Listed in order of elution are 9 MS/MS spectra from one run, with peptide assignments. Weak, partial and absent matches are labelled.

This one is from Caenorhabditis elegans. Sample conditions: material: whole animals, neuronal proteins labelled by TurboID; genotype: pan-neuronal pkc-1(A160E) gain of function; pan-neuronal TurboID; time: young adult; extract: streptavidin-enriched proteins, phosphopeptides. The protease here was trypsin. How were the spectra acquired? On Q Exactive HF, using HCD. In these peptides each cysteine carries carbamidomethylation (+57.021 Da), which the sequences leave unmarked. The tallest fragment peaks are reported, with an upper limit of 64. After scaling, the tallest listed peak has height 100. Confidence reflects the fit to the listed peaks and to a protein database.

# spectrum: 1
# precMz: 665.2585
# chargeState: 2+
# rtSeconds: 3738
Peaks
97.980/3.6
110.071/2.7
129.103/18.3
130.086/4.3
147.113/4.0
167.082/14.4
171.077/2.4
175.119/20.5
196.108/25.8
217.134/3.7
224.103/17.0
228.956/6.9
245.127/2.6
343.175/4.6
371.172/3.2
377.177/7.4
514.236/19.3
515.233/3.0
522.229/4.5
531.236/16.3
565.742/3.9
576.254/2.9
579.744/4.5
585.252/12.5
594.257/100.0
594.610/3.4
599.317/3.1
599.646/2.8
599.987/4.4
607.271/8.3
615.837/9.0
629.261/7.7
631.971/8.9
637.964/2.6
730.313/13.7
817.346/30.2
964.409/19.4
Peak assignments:
| m/z | ion |
|---|---|
| 175.119 | y1 +R |
| 377.177 | y3 +SD |
| 514.236 | y4 +H |
| 629.261 | y5 +D |
| 730.313 | y6 +T |
| 817.346 | y7 +S |
| 964.409 | y8 +F |
| 531.236 | y9++ +P |
| 522.229 | y9-H2O++ |
| 565.742 | y10-H3PO4++ |
| 171.077 | b2-H3PO4 |
| 110.071 | Imm-H |
Possible sequences:
- TS[+79.9663]PFSTDHSDR	highly likely, 95%

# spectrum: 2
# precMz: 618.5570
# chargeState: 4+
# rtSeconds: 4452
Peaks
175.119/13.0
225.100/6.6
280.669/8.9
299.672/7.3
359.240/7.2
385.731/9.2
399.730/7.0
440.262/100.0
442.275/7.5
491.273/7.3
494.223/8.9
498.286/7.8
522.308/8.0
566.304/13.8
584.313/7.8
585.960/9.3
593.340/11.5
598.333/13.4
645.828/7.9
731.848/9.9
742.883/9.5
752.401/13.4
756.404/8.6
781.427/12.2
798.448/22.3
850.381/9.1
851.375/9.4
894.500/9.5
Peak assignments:
| m/z | ion |
|---|---|
| 175.119 | y1 +R |
| 440.262 | y4 +PPA |
| 850.381 | y8 |
| 494.223 | y9++ +H |
| 584.313 | b5 |
| 798.448 | b7 +TL |
| 399.730 | b7++ |
| 742.883 | b14++ |
| 752.401 | y8-H3PO4 |
| 731.848 | y15-H3PO4++ |
| 566.304 | b5-H2O |
| 781.427 | b7-NH3 |
| 894.500 | b8-NH3 |
| 225.100 | int(HS) |
Possible sequences:
- KDSRPTLITANTADHSVGS[+79.9663]PPAR	more likely than not, 80%
- KDSRPTLITANTADHS[+79.9663]VGSPPAR	less likely, 10%
The peaks do not settle the modification site.

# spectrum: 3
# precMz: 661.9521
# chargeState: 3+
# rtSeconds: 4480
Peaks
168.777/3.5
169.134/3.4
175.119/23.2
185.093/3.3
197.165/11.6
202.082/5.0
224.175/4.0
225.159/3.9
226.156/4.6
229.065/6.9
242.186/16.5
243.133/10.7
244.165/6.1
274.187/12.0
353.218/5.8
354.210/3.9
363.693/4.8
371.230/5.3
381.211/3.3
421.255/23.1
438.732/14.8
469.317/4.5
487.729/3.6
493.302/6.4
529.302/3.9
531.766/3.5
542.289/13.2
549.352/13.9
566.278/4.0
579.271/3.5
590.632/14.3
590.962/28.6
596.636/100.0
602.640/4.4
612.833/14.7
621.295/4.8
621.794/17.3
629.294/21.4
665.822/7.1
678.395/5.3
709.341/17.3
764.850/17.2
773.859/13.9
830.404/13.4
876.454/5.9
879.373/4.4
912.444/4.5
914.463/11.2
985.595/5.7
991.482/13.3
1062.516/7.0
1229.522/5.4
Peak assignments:
| m/z | ion |
|---|---|
| 175.119 | y1 +R |
| 274.187 | y2 +V |
| 421.255 | y3 +F |
| 549.352 | y4 +K |
| 678.395 | y5 +E |
| 487.729 | y7++ +S[+79.9663]E |
| 242.186 | b2 +KL |
| 371.230 | b3 +E |
| 529.302 | b5 +SA |
| 876.454 | y7-H3PO4 |
| 438.732 | y7-H3PO4++ |
| 991.482 | y8-H3PO4 |
| 1062.516 | y9-H3PO4 |
| 531.766 | y9-H3PO4++ |
| 1229.522 | y10-H3PO4 |
| 879.373 | y15-H3PO4++ |
| 224.175 | b2-H2O |
| 225.159 | b2-NH3 |
| 353.218 | b3-H2O |
| 363.693 | b7-H3PO4++ |
| 912.444 | b9-H3PO4 |
| 629.294 | parent-H3PO4+++ |
Possible sequences:
- KLESAQS[+79.9663]ADS[+79.9663]EEKFVR	almost certain, 98%

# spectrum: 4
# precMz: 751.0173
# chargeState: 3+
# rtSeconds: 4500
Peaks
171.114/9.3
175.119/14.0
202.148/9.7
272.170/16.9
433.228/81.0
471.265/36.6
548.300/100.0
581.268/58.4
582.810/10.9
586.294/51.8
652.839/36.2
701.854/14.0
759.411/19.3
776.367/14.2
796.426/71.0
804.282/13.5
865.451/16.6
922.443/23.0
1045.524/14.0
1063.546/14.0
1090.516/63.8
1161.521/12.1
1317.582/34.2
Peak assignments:
| m/z | ion |
|---|---|
| 175.119 | y1 +R |
| 272.170 | y2 +P |
| 471.265 | y4 +AQ |
| 586.294 | y5 +D |
| 796.426 | y7 +PI |
| 1161.521 | y10 +PTS[+79.9663] |
| 581.268 | y10++ |
| 922.443 | b9 |
| 1090.516 | b11 +PA |
| 865.451 | y8-H3PO4 |
| 433.228 | y8-H3PO4++ |
| 1063.546 | y10-H3PO4 |
Possible sequences:
- KFSTNEGASPAPTS[+79.9663]PIDAQPR	highly likely, 90%

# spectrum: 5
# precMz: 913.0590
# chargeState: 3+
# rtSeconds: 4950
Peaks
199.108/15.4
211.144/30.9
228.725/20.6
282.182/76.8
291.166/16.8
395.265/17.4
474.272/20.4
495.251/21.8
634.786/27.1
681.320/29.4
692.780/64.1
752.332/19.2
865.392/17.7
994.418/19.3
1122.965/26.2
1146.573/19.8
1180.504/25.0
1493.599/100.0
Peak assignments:
| m/z | ion |
|---|---|
| 291.166 | y3 +GSK |
| 495.251 | y5 +GF |
| 681.320 | y7 +GE |
| 282.182 | b3 +APL |
| 395.265 | b4 +L |
| 1146.573 | b10 |
| 994.418 | y10-H3PO4 |
| 1493.599 | y15-H3PO4 |
| 1122.965 | y21-H3PO4++ |
| 211.144 | int(PL) |
Possible sequences:
- APLLTEQQHQPESGEES[+79.9663]DGEGFGSK	about even, 55%
- APLLTEQQHQPES[+79.9663]GEESDGEGFGSK	less likely, 35%
The peaks do not settle the modification site.

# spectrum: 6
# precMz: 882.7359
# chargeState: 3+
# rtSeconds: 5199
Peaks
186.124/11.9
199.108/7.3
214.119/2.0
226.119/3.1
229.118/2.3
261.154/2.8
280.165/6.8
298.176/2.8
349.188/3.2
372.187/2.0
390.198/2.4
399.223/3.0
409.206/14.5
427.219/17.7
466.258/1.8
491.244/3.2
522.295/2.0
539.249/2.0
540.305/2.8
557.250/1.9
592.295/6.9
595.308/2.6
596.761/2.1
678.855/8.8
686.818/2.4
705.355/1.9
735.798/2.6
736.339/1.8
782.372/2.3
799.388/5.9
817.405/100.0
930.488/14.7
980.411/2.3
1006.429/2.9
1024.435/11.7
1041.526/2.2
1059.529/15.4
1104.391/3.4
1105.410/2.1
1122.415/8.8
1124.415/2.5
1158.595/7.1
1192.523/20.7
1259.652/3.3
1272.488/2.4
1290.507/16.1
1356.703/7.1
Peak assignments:
| m/z | ion |
|---|---|
| 261.154 | y3 +GGK |
| 390.198 | y4 +E |
| 491.244 | y5 +T |
| 592.295 | y6 +T |
| 817.405 | y8 +PQ |
| 409.206 | y8++ |
| 930.488 | y9 +I |
| 1059.529 | y10 +E |
| 1158.595 | y11 +V |
| 1259.652 | y12 +T |
| 1356.703 | y13 +P |
| 678.855 | y13++ |
| 1122.415 | b11 |
| 1290.507 | b13 +PA |
| 186.124 | y2-H2O |
| 372.187 | y4-H2O |
| 799.388 | y8-H2O |
| 1041.526 | y10-H2O |
| 1024.435 | b11-H3PO4 |
| 1104.391 | b11-H2O |
| 1192.523 | b13-H3PO4 |
| 1272.488 | b13-H2O |
| 596.761 | b13-H3PO4++ |
| 735.798 | b15-H2O++ |
| 199.108 | int(PT) |
| 226.119 | int(PQ) |
| 229.118 | int(VE) |
| 280.165 | int(PTV-H2O) |
| 298.176 | int(PTV) |
| 427.219 | int(PTVE) |
| 540.305 | int(PTVEI) |
| 595.308 | int(PAPTVE) |
Possible sequences:
- GSGIS[+79.9663]ESHDTAPAPTVEIPQTTEGGK	less likely, 35%
- GSGISES[+79.9663]HDTAPAPTVEIPQTTEGGK	less likely, 25%
- GS[+79.9663]GISESHDTAPAPTVEIPQTTEGGK	less likely, 20%
- GSGISESHDT[+79.9663]APAPTVEIPQTTEGGK	less likely, 5%
The peaks do not settle the modification site.

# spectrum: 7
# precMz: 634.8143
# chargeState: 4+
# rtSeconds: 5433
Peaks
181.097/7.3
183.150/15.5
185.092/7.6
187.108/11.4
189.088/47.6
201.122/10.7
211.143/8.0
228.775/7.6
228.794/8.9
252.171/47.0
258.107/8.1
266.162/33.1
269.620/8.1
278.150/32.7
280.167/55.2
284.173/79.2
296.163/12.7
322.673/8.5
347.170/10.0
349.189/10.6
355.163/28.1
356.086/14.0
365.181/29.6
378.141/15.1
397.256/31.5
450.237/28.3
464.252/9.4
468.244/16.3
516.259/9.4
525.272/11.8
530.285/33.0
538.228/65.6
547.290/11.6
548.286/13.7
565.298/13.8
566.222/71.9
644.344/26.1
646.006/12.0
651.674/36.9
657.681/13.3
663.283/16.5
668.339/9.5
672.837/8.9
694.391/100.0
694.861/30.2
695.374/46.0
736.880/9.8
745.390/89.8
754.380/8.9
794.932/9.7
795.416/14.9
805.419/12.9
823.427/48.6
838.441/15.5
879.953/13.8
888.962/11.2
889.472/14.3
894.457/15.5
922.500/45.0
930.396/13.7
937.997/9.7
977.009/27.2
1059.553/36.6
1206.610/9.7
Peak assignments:
| m/z | ion |
|---|---|
| 284.173 | y2 +HK |
| 397.256 | y3 +I |
| 694.391 | y6 +PAE |
| 823.427 | y7 +E |
| 922.500 | y8 +V |
| 1059.553 | y9 +H |
| 530.285 | y9++ |
| 644.344 | y11++ +VE |
| 694.861 | y12++ +T |
| 745.390 | y13++ +T |
| 794.932 | y14++ +V |
| 838.441 | y15++ +S |
| 888.962 | y16++ +T |
| 657.681 | y18+++ +PP |
| 695.374 | y19+++ +L |
| 189.088 | b2 +TS |
| 356.086 | b3 +S[+79.9663] |
| 566.222 | b5 +PL |
| 663.283 | b6 +P |
| 266.162 | y2-H2O |
| 805.419 | y7-H2O |
| 736.880 | y13-NH3++ |
| 879.953 | y16-H2O++ |
| 977.009 | y18-H2O++ |
| 258.107 | b3-H3PO4 |
| 355.163 | b4-H3PO4 |
| 468.244 | b5-H3PO4 |
| 565.298 | b6-H3PO4 |
| 930.396 | b9-H2O |
| 538.228 | a5 |
| 183.150 | int(PL-CO) |
| 187.108 | int(SV) |
| 201.122 | int(VT) |
| 211.143 | int(PL) |
| 278.150 | int(PPT-H2O) |
| 296.163 | int(PPT) |
| 378.141 | int(S[+79.9663]PL) |
| 548.286 | int(PAEIH) |
Possible sequences:
- TSS[+79.9663]PLPPTSVTTVEHVEPAEIHK	highly likely, 95%

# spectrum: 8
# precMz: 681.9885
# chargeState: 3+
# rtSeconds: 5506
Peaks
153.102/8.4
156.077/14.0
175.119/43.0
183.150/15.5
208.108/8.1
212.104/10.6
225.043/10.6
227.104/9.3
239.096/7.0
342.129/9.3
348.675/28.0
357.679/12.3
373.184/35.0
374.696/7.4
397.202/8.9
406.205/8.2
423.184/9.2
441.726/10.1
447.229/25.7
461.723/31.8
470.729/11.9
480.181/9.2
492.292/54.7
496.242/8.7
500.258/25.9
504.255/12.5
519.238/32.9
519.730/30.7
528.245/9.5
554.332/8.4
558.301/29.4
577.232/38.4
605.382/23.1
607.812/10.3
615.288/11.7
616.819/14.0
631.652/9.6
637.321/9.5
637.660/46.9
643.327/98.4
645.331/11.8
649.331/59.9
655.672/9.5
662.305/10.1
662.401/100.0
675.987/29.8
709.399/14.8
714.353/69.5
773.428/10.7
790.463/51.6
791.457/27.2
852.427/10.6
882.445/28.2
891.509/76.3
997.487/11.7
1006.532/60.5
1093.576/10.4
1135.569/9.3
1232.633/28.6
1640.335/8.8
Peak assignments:
| m/z | ion |
|---|---|
| 175.119 | y1 +R |
| 492.292 | y4 +GFL |
| 605.382 | y5 +L |
| 662.401 | y6 +G |
| 790.463 | y7 +Q |
| 891.509 | y8 +T |
| 1006.532 | y9 +D |
| 1135.569 | y10 +E |
| 1232.633 | y11 +P |
| 616.819 | y11++ |
| 373.184 | b3 +RTD |
| 558.301 | b5 +GK |
| 645.331 | b6 +S |
| 577.232 | b10++ |
| 773.428 | y7-NH3 |
| 607.812 | y11-H2O++ |
| 714.353 | b7-H3PO4 |
| 357.679 | b7-H3PO4++ |
| 406.205 | b8-H3PO4++ |
| 470.729 | b9-H3PO4++ |
| 528.245 | b10-H3PO4++ |
| 649.331 | parent-H3PO4+++ |
| 675.987 | parent-H2O+++ |
| 227.104 | int(PE) |
| 342.129 | int(PED) |
Possible sequences:
- RTDGKSS[+79.9663]PEDTQGLGFLR	highly likely, 95%
- RTDGKS[+79.9663]SPEDTQGLGFLR	less likely, 5%
The peaks do not settle the modification site.

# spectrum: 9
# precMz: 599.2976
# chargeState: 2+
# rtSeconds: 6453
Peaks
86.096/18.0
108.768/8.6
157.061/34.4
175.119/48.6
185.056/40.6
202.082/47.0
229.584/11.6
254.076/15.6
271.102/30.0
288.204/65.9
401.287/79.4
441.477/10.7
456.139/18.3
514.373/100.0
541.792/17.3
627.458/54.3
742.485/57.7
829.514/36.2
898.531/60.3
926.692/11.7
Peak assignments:
| m/z | ion |
|---|---|
| 175.119 | y1 +R |
| 288.204 | y2 +L |
| 401.287 | y3 +I |
| 514.373 | y4 +L |
| 627.458 | y5 +L |
| 742.485 | y6 +D |
| 829.514 | y7 +S |
| 202.082 | b2 +SN |
| 898.531 | y8-H3PO4 |
| 185.056 | b2-NH3 |
| 271.102 | b3-H3PO4 |
| 86.096 | Imm-L/I |
Possible sequences:
- SNS[+79.9663]SDLLILR	almost certain, 98%